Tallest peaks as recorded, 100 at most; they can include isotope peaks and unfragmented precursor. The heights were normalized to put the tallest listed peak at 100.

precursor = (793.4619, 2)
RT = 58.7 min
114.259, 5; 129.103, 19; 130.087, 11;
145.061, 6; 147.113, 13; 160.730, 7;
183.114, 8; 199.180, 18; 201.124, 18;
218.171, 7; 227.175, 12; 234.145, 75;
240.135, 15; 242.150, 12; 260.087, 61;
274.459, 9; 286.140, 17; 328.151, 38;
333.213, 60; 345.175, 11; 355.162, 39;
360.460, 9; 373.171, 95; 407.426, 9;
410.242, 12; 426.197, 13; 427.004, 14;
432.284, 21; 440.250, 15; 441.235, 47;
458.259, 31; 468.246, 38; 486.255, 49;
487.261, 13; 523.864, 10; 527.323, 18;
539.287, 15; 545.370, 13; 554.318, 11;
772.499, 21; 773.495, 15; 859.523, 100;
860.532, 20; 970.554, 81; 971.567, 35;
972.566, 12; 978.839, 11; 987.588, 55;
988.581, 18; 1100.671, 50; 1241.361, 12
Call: LSGDLLQSGGLLVVSK [secure, 99%]
Molecular formula: C70H124N18O23
Theoretical neutral mass: 1584.9087 Da
From protein: Prostamide/prostaglandin F synthase (PRXL2B, Q8TBF2)
Location: 138-153
Taxon: Homo sapiens
Order taken from the database: L1-S2, G3-D4, G9-L11
Ion assignments: 129.103 is y1-H2O, 130.087 is y1-NH3, 145.061 is int(SG), 147.113 is y1, 183.114 is b2-H2O, 199.180 is int(LL-CO), 201.124 is b2, 227.175 is int(LL), 234.145 is y2, 240.135 is b3-H2O, 242.150 is int(LQ), 260.087 is int(SGD), 286.140 is int(GDL), 333.213 is y3, 345.175 is a4, 355.162 is b4-H2O, 373.171 is b4, 432.284 is y4, 458.259 is a5, 468.246 is b5-H2O, 486.255 is b5, 487.261 is b5 M+1, 545.370 is y5, 772.499 is y8, 773.495 is y8 M+1, 859.523 is y9, 860.532 is y9 M+1, 970.554 is y10-NH3, 987.588 is y10, 1100.671 is y11

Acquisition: Organism: Homo sapiens. Fragmentation | HCD.